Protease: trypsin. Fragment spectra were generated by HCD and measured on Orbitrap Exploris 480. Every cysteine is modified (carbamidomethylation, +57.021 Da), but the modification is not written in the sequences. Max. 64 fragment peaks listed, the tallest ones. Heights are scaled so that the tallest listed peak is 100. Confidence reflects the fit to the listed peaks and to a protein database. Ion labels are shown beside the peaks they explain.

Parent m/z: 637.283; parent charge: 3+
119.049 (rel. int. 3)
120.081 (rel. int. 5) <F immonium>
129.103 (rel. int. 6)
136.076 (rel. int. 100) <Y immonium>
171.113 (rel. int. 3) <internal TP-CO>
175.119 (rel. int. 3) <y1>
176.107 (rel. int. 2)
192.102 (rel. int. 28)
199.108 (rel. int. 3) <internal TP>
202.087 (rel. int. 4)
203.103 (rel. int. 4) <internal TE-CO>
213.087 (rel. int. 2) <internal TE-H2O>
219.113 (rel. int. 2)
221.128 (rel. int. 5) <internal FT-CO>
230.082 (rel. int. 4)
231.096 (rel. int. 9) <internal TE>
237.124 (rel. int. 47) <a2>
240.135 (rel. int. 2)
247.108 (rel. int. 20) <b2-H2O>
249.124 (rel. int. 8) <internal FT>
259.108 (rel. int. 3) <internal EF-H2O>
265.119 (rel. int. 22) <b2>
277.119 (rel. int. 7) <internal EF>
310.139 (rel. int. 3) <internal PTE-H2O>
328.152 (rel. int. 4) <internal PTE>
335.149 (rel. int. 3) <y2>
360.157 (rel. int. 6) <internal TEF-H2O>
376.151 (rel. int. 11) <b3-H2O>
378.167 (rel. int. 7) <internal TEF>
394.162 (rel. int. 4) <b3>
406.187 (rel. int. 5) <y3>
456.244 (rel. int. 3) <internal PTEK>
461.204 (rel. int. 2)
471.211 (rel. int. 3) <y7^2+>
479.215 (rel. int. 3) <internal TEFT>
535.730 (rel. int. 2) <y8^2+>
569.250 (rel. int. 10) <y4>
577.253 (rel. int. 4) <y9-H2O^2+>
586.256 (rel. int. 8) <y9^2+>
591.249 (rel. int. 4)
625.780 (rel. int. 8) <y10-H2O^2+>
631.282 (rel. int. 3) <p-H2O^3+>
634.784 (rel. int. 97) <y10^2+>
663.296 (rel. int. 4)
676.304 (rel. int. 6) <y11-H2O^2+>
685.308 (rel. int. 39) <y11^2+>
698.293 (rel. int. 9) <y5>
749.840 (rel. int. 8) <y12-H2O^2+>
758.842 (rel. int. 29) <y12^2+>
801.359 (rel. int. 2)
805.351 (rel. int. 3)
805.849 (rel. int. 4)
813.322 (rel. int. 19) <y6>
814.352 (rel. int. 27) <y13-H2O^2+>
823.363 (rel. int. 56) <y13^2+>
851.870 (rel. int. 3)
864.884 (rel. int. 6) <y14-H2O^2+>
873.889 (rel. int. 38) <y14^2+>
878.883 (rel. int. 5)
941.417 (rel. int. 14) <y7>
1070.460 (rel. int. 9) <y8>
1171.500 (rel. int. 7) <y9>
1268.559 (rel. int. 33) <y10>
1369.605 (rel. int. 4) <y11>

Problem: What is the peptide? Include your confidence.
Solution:
1. YTEFTPTEKDEYACR (0.99)

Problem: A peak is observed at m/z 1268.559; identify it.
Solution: m/z 1268.559, ion y10, the last 10 residues (PTEKDEYACR), charge 1+.

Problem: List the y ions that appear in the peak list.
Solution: y1, y2, y3, y4, y5, y6, y7, y8, y9, y10, y11, y12, y13 and y14.

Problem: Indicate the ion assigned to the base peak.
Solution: The peak at m/z 136.076 is Y immonium: the immonium ion of tyrosine.

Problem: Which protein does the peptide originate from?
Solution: Beta-2-microglobulin (B2M, P61769), residues 87 to 101.